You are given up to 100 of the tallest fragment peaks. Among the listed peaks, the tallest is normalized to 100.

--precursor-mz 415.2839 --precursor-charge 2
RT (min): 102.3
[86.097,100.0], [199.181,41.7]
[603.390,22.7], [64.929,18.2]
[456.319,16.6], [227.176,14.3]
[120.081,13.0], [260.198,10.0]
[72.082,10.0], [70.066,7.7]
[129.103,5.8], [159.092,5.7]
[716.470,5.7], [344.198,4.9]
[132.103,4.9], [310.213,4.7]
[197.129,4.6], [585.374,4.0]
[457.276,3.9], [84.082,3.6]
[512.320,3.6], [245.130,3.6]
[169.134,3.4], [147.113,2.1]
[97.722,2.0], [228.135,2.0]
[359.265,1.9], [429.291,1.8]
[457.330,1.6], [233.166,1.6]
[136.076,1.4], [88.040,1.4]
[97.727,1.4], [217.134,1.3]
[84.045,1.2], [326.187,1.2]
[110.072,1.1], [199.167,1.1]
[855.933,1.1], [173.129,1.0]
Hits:
- LLFPVLK: almost certain, 99%
Modifications: none
Chemical formula: C43H72N8O8
Explained intensity: 82%
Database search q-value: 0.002
Precursor neutral mass: 828.553 Da
Peptide ends: one end was not made by the enzyme
Order taken from the database: none
Annotation:
147.113 → y1
260.198 → y2
359.265 → y3
456.319 → y4
603.390 → y5
716.470 → y6
227.176 → b2
129.103 → y1-H2O
199.181 → a2
169.134 → int PV-CO
197.129 → int PV
217.134 → int FP-CO
245.130 → int FP
310.213 → int PVL
344.198 → int FPV
70.066 → imm. P
72.082 → imm. V
84.082 → imm. K-NH3
86.097 → imm. L/I
120.081 → imm. F

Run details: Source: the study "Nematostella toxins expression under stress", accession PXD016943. The sample derives from Nematostella vectensis. Conditions of this sample: material: whole polyps (3 females pooled); strain: North Carolina population; treatment: control (20 °C, normal conditions). The sample was digested using trypsin. Note that the data were acquired on Q Exactive with HCD fragmentation.